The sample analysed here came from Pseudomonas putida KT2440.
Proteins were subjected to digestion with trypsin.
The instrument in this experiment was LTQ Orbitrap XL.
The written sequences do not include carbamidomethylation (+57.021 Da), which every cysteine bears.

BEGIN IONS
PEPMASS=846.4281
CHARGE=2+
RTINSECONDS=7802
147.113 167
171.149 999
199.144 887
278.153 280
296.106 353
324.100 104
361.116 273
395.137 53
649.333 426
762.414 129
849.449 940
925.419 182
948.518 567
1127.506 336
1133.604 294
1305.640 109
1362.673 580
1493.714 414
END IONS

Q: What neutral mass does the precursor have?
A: Result 1690.842 Da; calc: (m/z − 1.00728) × 2.

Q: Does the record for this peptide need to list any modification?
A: No reportable modification.

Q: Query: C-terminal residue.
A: Lysine, symbol K.

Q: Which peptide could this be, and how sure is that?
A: VVMGGDGQVSLGNTVMK
How sure: confident, 99%
Next best: n/a

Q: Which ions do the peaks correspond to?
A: y1+ = 147.113 | a2+ = 171.149 | b2+ = 199.144 | y2+ = 278.153 | MGGD internal = 361.116 | y6+ = 649.333 | y7+ = 762.414 | y8+ = 849.449 | y9+ = 948.518 | y11+ = 1133.604 | y13+ = 1305.640 | y14+ = 1362.673 | y15+ = 1493.714

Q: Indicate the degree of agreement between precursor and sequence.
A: The deviation from the calculated m/z of 846.4264 is +2.0 ppm.

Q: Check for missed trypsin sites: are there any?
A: No site was missed.

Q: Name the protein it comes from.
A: ATP-dependent protease subunit HslV (hslV, Q88D28), residues 13 to 29.